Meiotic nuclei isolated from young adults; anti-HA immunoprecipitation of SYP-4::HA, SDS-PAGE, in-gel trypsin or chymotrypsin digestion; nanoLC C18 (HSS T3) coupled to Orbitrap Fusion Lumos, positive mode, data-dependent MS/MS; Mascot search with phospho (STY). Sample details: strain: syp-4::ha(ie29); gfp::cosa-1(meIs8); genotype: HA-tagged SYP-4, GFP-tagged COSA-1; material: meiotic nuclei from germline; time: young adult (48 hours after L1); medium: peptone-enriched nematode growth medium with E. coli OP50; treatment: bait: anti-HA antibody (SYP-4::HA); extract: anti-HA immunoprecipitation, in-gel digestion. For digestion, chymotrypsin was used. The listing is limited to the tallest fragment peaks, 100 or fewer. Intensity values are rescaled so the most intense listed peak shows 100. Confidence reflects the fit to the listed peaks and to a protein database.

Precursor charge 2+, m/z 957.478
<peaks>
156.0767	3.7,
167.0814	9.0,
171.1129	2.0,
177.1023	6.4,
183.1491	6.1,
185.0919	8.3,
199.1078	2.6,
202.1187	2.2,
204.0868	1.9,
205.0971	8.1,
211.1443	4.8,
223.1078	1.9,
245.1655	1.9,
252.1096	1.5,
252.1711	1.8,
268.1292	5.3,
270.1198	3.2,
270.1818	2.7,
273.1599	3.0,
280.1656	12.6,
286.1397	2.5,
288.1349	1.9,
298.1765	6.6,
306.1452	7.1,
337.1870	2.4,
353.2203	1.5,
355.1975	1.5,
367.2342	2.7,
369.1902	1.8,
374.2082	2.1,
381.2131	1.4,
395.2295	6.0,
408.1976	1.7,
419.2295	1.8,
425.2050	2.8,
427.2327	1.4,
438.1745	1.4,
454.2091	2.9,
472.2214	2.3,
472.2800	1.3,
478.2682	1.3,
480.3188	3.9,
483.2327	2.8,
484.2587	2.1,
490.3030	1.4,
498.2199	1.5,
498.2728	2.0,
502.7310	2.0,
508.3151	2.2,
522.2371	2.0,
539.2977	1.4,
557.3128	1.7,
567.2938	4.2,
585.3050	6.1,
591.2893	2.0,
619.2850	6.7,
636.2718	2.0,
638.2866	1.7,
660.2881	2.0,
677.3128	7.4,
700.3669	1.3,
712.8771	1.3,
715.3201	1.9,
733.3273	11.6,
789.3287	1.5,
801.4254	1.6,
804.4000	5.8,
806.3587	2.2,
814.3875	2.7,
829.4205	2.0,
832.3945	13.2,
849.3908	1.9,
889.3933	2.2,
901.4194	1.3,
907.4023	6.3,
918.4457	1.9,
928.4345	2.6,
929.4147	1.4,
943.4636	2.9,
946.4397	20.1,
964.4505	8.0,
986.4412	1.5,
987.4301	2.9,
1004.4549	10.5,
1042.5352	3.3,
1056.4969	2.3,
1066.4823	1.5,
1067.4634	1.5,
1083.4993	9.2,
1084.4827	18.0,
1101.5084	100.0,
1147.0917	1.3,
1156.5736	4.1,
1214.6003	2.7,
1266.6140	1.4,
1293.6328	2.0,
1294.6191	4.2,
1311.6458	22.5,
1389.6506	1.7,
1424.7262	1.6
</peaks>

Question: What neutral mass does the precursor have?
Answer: 1912.941 Da, the result of (m/z minus 1.00728) times 2.

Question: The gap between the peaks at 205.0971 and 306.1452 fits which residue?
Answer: The gap is 101.0481, which matches threonine (T), residue mass 101.0477.

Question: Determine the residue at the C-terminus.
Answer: Histidine, written H.

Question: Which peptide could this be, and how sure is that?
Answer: GFTPSLPIPPTEGHNVNH
Reliability: 99%
Runners-up: none in contention

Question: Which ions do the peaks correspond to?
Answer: 1101.51 (y10), 1311.65 (y12), 1084.48 (y10-NH3), 280.17 (internal-PSL-H2O), 1004.45 (y9), 1083.50 (y10-H2O), 167.08 (internal-PS-H2O), 185.09 (internal-PS), 205.10 (b2), 677.31 (y6), 306.15 (b3), 619.29 (internal-PPTEGH), 298.18 (internal-PSL), 177.10 (a2), 907.40 (y8), 183.15 (internal-LP-CO), 585.31 (b6-H2O), 395.23 (internal-PSLP), 268.13 (internal-TPS-H2O), 211.14 (internal-LP), 1294.62 (y12-NH3), 156.08 (y1), 270.12 (y2), 987.43 (y9-NH3), 483.23 (y4), 425.21 (internal-PPTE), 1214.60 (y11), 199.11 (internal-TP), 286.14 (internal-TPS), 472.22 (b5-H2O), 806.36 (y7), 508.32 (internal-PSLPI), 889.39 (y8-H2O), 636.27 (internal-PTEGHN), 171.11 (internal-TP-CO), 660.29 (y6-NH3), 1293.63 (y12-H2O), 502.73 (y9²⁺), 288.13 (b3-H2O), 369.19 (y3), 408.20 (internal-GHNV), 1424.73 (y13), 789.33 (y7-NH3), 252.11 (y2-H2O), 986.44 (y9-H2O), 438.17 (internal-EGHN), 700.37 (b7)

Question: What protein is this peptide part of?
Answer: Probable holocytochrome-c-type synthase (cchl-1, P53703), residues 263 to 280.

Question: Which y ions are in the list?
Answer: y1, y2, y3, y4, y6, y7, y8, y9, y10, y11, y12 and y13.

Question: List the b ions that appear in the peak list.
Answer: b2, b3 and b7.